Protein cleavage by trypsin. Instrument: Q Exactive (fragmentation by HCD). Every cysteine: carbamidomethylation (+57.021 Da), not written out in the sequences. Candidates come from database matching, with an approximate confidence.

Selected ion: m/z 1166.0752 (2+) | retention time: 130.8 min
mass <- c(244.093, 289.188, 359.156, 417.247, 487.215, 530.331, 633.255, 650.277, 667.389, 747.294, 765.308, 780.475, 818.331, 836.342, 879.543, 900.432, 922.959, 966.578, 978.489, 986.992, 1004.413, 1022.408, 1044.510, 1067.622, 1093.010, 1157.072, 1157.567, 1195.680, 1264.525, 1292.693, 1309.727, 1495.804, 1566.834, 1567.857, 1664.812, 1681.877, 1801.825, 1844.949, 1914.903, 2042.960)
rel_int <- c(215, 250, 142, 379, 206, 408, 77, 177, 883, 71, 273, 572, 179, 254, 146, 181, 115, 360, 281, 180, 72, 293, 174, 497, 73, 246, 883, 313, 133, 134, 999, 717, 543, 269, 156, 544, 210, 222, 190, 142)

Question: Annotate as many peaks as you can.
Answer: 244.09 -> DQ internal; 289.19 -> y(3); 359.16 -> b(4); 417.25 -> y(4); 487.22 -> b(5); 530.33 -> y(5); 633.26 -> b(6)-NH3; 650.28 -> b(6); 667.39 -> y(6); 747.29 -> b(7)-H2O; 765.31 -> b(7); 780.48 -> y(7); 818.33 -> b(8)-H2O; 836.34 -> b(8); 879.54 -> y(8); 922.96 -> y(16)^2; 966.58 -> y(9); 978.49 -> y(17)-NH3^2; 986.99 -> y(17)^2; 1004.41 -> b(9)-H2O; 1044.51 -> y(18)^2; 1067.62 -> y(10); 1093.01 -> b(20)^2; 1157.07 -> precursor-H2O^2; 1157.57 -> precursor-NH3^2; 1195.68 -> y(11); 1264.53 -> b(11); 1292.69 -> y(12)-NH3; 1309.73 -> y(12); 1495.80 -> y(13); 1566.83 -> y(14); 1681.88 -> y(15); 1801.83 -> b(16); 1844.95 -> y(16); 1914.90 -> b(17); 2042.96 -> b(18)

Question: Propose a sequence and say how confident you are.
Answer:
1. SGVDQYDAWNQTSVIHLQAAK (firm)

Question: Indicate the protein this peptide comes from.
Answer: Peroxisomal acyl-coenzyme A oxidase 2 (Acox2, Q9QXD1), residues 524 to 544.

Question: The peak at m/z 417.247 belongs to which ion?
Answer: m/z 417.247, ion y(4), the last 4 residues (QAAK), charge 1+.

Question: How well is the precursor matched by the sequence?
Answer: Calc. m/z 1166.0718, error +2.9 ppm.

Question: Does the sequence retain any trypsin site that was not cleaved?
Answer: It has none.